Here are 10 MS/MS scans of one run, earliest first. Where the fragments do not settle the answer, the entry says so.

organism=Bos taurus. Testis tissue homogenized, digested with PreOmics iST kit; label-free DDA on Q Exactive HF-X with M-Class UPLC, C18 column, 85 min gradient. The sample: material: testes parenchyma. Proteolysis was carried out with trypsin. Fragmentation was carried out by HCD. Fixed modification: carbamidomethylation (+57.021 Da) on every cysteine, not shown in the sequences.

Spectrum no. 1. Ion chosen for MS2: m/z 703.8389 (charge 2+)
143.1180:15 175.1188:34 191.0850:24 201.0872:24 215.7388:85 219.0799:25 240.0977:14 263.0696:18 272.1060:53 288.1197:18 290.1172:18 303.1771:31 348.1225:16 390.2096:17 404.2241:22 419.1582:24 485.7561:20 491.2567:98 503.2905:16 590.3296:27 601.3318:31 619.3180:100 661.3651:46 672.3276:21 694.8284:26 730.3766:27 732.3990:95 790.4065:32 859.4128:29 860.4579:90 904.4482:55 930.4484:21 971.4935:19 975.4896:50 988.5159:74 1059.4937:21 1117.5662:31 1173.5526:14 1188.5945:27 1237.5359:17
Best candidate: MSAEQQLQSTQR
Est. probability: 0.99
Could also be: -
Molecular formula: C55H95N19O22S
Measured neutral mass: 1405.663 Da
Order taken from the database: M1-S2
Assignments: 175.1188 -> y1+, 303.1771 -> y2+, 404.2241 -> y3+, 491.2567 -> y4+, 619.3180 -> y5+, 732.3990 -> y6+, 860.4579 -> y7+, 988.5159 -> y8+, 1117.5662 -> y9+, 1188.5945 -> y10+, 219.0799 -> b2+, 290.1172 -> b3+, 419.1582 -> b4+, 971.4935 -> y8-NH3+, 485.7561 -> y8-H2O++, 272.1060 -> b3-H2O+, 191.0850 -> a2+, 694.8284 -> prec-H2O++, 201.0872 -> internal AE, 288.1197 -> internal SAE
Probably co-isolated: AVDM[Oxidation]ANEASLSGAR/2 at m/z 704.33, with 390.2096 -> y4+, 503.2905 -> y5+, 661.3651 -> y7+, 790.4065 -> y8+, 904.4482 -> y9+, 975.4896 -> y10+

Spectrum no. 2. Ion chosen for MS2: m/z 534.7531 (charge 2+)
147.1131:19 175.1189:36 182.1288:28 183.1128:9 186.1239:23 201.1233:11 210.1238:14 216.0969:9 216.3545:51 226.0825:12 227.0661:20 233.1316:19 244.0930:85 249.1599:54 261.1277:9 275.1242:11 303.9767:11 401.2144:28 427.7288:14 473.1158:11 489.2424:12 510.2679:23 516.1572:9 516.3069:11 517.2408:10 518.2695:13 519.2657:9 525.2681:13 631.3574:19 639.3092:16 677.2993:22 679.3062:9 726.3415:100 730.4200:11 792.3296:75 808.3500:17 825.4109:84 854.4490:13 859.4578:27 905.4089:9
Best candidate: DQVSESFTR
Est. probability: 0.99
Could also be: -
Molecular formula: C44H69N13O18
Measured neutral mass: 1067.492 Da
Order taken from the database: D1-Q2, S6-T8
Assignments: 175.1189 -> y1+, 510.2679 -> y4+, 639.3092 -> y5+, 726.3415 -> y6+, 825.4109 -> y7+, 244.0930 -> b2+, 226.0825 -> b2-H2O+, 227.0661 -> b2-NH3+, 216.0969 -> a2+

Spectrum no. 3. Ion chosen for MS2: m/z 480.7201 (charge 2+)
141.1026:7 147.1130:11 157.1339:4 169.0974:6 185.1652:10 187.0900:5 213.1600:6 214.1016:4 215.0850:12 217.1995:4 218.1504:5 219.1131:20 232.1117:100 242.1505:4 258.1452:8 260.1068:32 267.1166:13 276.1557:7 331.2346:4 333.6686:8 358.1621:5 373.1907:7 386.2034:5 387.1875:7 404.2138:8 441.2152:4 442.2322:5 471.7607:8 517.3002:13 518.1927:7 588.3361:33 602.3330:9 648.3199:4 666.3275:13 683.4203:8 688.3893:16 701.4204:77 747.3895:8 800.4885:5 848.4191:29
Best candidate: YMPQFM[Oxidation]K
Est. probability: 0.90
Could also be: -
Molecular formula: C44H65N9O11S2
Measured neutral mass: 959.426 Da
Order taken from the database: Y1-M2, P3-Q4, F5-M6
Assignments: 147.1130 -> y1+, 441.2152 -> y3+, 666.3275 -> y5+, 333.6686 -> y5++, 602.3330 -> y5-CH4SO+, 267.1166 -> a2+
Probably co-isolated: CVIALQEK/2 at m/z 480.76, with 260.1068 -> b2+, 276.1557 -> y2+, 373.1907 -> b3+, 404.2138 -> y3+, 517.3002 -> y4+, 588.3361 -> y5+, 701.4204 -> y6+, 800.4885 -> y7+

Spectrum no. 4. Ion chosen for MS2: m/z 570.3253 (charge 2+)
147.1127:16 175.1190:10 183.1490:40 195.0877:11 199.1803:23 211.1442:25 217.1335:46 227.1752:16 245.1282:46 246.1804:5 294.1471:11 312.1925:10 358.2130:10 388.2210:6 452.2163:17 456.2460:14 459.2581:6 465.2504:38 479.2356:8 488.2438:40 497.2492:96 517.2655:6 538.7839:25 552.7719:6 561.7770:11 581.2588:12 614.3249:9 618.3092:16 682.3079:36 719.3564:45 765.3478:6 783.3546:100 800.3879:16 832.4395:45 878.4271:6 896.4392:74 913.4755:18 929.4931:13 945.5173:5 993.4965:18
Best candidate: ILLGEGPANQK
Est. probability: 0.90
Could also be: -
Molecular formula: C50H86N14O16
Measured neutral mass: 1138.636 Da
Order taken from the database: G4-E5, G6-Q10
Assignments: 147.1127 -> y1+, 614.3249 -> y6+, 800.3879 -> y8+, 913.4755 -> y9+, 227.1752 -> b2+, 896.4392 -> y9-NH3+, 199.1803 -> a2+

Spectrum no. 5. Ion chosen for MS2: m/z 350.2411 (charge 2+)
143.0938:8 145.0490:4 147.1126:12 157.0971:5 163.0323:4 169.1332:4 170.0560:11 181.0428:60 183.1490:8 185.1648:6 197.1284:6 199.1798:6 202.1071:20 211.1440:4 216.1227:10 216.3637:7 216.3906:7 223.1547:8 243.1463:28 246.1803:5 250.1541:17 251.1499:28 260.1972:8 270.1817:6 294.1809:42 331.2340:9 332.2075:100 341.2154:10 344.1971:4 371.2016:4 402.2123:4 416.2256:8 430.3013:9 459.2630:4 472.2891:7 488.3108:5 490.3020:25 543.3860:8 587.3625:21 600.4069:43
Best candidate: VGLVALK
Est. probability: 0.85
Could also be: VGIVAIK (0.15)
Mass alone cannot separate the I and L versions.
Molecular formula: C33H62N8O8
Measured neutral mass: 698.468 Da
Order taken from the database: none
Assignments for the first candidate: 147.1126 -> y1+, 260.1972 -> y2+, 331.2340 -> y3+, 430.3013 -> y4+, 543.3860 -> y5+, 600.4069 -> y6+, 157.0971 -> b2+, 270.1817 -> b3+

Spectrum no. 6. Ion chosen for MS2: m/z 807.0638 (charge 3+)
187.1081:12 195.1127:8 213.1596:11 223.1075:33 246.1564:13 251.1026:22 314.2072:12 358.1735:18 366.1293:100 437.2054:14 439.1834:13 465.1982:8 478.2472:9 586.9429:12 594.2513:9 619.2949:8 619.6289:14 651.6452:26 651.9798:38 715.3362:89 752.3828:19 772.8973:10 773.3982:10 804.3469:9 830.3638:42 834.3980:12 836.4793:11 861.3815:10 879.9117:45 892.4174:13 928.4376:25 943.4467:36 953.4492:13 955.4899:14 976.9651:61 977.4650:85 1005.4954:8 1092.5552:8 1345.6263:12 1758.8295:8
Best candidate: VLTPDPEPGPGSESILDPEQDAR
Est. probability: 0.90
Could also be: -
Molecular formula: C103H163N27O40
Measured neutral mass: 2418.170 Da
Order taken from the database: V1-L2, P4-E7, P8-I15, P18-D21, A22-R23
Assignments: 246.1564 -> y2+, 715.3362 -> y6+, 358.1735 -> y6++, 830.3638 -> y7+, 943.4467 -> y8+, 834.3980 -> y16++, 213.1596 -> b2+, 314.2072 -> b3+, 752.3828 -> b7+, 1345.6263 -> b14-H2O+, 439.1834 -> internal PDPE

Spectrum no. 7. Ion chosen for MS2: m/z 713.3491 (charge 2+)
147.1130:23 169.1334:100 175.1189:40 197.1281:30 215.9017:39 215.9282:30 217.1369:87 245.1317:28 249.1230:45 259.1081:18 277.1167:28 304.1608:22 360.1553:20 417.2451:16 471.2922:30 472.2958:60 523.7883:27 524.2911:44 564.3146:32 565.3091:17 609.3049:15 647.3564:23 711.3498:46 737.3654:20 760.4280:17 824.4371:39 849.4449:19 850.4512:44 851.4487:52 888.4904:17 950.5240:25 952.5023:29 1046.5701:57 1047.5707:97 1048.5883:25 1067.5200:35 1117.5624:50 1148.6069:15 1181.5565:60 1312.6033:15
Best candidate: IMNDQLM[Oxidation]FLER
Est. probability: 0.99
Could also be: -
Molecular formula: C61H100N16O19S2
Measured neutral mass: 1424.684 Da
Order taken from the database: D4-Q5
Assignments: 175.1189 -> y1+, 304.1608 -> y2+, 417.2451 -> y3+, 564.3146 -> y4+, 711.3498 -> y5+, 824.4371 -> y6+, 1067.5200 -> y8+, 1181.5565 -> y9+, 1312.6033 -> y10+, 245.1317 -> b2+, 888.4904 -> y7-CH4SO+, 1117.5624 -> y9-CH4SO+, 217.1369 -> a2+

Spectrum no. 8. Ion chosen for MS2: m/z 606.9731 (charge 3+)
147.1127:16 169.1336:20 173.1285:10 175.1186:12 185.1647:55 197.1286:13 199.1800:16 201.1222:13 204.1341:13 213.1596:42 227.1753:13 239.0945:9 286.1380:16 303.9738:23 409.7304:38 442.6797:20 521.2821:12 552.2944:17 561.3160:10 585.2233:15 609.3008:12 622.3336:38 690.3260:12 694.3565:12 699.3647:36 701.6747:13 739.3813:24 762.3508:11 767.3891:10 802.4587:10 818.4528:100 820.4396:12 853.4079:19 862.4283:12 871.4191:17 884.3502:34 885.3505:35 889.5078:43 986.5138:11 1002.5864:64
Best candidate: IGDFGLATDHLAFAADGK
Est. probability: 0.60
Could also be: -
Measured neutral mass: 1817.897 Da
Assignments: 147.1127 -> y1+, 204.1341 -> y2+, 767.3891 -> y15++, 853.4079 -> y17++, 286.1380 -> b3+

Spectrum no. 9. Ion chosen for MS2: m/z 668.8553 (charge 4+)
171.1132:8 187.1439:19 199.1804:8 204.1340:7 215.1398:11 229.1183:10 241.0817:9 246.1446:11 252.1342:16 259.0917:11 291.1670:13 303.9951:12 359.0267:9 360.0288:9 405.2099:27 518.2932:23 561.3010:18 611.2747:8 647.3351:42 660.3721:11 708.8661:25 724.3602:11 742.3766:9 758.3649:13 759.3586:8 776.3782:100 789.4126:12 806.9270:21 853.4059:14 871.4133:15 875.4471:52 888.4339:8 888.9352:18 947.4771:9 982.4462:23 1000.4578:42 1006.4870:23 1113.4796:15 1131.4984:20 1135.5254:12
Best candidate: QRGPEEEHLGILGPVISAEVGDTIR
Est. probability: 0.90
Could also be: -
Molecular formula: C115H190N34O39
Measured neutral mass: 2671.392 Da
Order taken from the database: Q1-G13, P14-V15, S17-A18, G21-R25
Assignments: 561.3010 -> y5+, 660.3721 -> y6+, 789.4126 -> y7+, 947.4771 -> y9+, 708.8661 -> b13++, 806.9270 -> b15++
Probably co-isolated: VAGTGEGGLEEMVEELNSGK/3 at m/z 669.32, with 171.1132 -> b2+, 204.1340 -> y2+, 291.1670 -> y3+, 405.2099 -> y4+, 518.2932 -> y5+, 647.3351 -> y6+, 742.3766 -> b9+, 776.3782 -> y7+, 871.4133 -> b10+, 875.4471 -> y8+, 1000.4578 -> b11+, 1006.4870 -> y9+, 1131.4984 -> b12+, 1135.5254 -> y10+

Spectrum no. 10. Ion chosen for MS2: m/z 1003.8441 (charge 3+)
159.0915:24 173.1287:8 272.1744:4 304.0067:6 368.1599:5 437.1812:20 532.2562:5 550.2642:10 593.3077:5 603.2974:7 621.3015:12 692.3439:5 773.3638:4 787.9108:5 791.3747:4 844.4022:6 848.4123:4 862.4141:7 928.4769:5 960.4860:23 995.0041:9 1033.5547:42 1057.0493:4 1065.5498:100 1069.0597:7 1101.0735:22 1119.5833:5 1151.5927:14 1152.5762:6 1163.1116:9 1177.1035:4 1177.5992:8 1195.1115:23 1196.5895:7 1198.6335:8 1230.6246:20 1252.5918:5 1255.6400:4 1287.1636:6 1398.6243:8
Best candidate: SYWLASTAPLPM[Oxidation]TPLSEDEIRPYISR
Est. probability: 0.90
Could also be: -
Molecular formula: C136H209N33O42S
Measured neutral mass: 3008.510 Da
Order taken from the database: S1-W3, P9-L10, P11-T13, P14-R26
Assignments: 787.9108 -> y13++, 960.4860 -> y16++, 1065.5498 -> y18++, 1101.0735 -> y19++, 1151.5927 -> y20++, 1195.1115 -> y21++, 1230.6246 -> y22++, 1287.1636 -> y23++, 437.1812 -> b3+, 550.2642 -> b4+, 621.3015 -> b5+, 928.4769 -> y16-CH4SO++, 1033.5547 -> y18-CH4SO++, 1057.0493 -> y18-NH3++, 1163.1116 -> y21-CH4SO++, 1198.6335 -> y22-CH4SO++, 532.2562 -> b4-H2O+, 603.2974 -> b5-H2O+, 791.3747 -> b7-H2O+, 862.4141 -> b8-H2O+, 593.3077 -> a5+, 159.0915 -> immonium W